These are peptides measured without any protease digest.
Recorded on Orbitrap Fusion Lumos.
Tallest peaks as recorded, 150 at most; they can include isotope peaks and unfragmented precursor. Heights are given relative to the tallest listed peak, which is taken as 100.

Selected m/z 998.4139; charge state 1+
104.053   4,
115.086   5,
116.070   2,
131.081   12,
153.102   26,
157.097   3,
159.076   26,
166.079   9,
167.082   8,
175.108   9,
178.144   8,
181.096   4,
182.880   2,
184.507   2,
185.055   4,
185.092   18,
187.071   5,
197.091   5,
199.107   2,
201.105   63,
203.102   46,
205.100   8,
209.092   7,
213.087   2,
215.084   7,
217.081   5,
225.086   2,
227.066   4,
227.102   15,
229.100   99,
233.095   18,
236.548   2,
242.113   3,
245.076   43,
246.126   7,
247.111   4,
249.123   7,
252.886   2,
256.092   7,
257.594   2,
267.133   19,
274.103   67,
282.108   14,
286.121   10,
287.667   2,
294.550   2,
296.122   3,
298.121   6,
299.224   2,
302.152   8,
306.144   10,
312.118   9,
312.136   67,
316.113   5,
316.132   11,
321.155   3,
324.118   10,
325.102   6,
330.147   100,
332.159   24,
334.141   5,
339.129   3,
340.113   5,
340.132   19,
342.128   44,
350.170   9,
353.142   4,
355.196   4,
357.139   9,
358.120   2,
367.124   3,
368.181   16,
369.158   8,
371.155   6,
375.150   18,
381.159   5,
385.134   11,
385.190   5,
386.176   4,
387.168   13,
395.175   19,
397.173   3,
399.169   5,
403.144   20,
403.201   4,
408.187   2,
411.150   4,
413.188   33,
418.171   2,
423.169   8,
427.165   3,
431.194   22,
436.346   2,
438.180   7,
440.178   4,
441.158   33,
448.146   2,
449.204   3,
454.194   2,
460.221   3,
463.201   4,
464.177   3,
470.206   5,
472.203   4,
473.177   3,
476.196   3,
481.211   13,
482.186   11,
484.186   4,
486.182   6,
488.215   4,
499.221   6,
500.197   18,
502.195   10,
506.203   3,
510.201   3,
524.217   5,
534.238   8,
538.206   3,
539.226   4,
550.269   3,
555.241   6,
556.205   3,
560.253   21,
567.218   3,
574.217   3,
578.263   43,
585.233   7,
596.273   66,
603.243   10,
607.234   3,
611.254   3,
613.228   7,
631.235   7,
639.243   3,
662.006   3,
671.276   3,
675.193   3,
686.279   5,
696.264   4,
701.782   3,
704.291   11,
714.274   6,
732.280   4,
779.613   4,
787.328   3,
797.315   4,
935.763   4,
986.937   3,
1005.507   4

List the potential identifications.
SADEPMTTF
Certainty: near certain

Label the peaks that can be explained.
ion	m/z
imm(M)	104.05
a2	131.08
b2	159.08
y2-18	249.12
y2	267.13
b3	274.10
internal PMT-18	312.14
internal ADE	316.11
internal MTT-18	316.13
internal DEP-18	324.12
internal PMT	330.15
internal MTT	334.14
internal DEP	342.13
y3-18	350.17
y3	368.18
a4	375.15
b4-18	385.13
b4	403.14
internal PMTT	431.19
a5	472.20
y4-18	481.21
b5-18	482.19
y4	499.22
b5	500.20
y5-18	578.26
y5	596.27
a6	603.24
b6-18	613.23
b6	631.24
a7	704.29
b7-18	714.27
b7	732.28

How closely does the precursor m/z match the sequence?
Calc. m/z 998.4135, error +0.4 ppm.